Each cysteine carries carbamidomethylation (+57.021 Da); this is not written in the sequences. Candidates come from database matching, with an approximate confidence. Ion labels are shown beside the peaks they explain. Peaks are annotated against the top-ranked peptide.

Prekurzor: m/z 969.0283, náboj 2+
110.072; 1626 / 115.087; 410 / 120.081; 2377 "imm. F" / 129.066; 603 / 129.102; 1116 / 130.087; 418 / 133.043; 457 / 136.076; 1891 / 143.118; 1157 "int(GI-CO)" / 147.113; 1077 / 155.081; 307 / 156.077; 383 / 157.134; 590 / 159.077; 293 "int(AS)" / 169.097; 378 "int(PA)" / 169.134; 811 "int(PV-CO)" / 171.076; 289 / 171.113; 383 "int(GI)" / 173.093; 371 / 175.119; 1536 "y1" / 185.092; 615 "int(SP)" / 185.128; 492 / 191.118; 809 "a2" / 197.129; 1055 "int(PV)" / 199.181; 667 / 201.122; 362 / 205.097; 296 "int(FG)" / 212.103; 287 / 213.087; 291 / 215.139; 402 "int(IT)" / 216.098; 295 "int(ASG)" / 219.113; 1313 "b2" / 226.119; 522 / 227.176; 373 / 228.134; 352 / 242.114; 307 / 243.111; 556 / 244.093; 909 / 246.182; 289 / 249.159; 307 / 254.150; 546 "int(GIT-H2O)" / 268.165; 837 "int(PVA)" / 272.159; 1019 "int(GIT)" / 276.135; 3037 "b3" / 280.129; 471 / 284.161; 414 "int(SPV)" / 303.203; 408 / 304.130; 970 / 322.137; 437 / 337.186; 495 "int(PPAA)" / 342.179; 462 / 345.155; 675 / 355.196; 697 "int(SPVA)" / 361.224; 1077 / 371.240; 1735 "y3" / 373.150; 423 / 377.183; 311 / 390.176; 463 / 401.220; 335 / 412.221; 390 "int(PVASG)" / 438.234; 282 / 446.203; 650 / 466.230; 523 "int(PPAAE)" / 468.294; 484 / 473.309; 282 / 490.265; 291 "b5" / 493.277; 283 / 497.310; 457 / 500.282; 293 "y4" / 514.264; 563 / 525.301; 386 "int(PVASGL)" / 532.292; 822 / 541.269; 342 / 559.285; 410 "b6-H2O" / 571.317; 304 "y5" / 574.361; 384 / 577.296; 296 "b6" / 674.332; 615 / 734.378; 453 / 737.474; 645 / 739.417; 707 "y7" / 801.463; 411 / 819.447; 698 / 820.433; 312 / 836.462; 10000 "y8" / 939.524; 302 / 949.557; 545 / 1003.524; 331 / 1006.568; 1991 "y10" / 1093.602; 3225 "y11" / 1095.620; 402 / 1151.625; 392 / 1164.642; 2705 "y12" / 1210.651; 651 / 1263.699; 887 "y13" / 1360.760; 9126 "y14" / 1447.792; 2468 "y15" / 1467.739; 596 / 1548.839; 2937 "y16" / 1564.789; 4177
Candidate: AFGITSPVASGLPPAAEPVR
Estimated probability: 0.99
Molecular formula: C88H141N23O26
Monoisotopic mass: 1936.0418 Da
Matched intensity: 61%
Cleavages seen: 15 of 19
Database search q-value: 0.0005
Source protein: Host cell factor 1 (LOC118270951, A0A2H1WX93)
Location: 423-442
Taxon: Spodoptera frugiperda
Observed mass: 1936.042 Da
Order not fixed by the main ion series: A1-F2, G11-L12, P14-A15, P18-V19

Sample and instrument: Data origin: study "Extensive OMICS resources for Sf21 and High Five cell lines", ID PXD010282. Species in the dataset: Spodoptera frugiperda and Trichoplusia ni. Recorded for this sample: strain: Sf21; material: cells; extract: tryptic peptides, high pH reversed-phase prefractionated; method: MaxQuant Andromeda peak list, HCD FTMS. Proteins were proteolysed with trypsin. Multiply charged fragments may be listed at their singly charged m/z, since the data were charge-deconvoluted.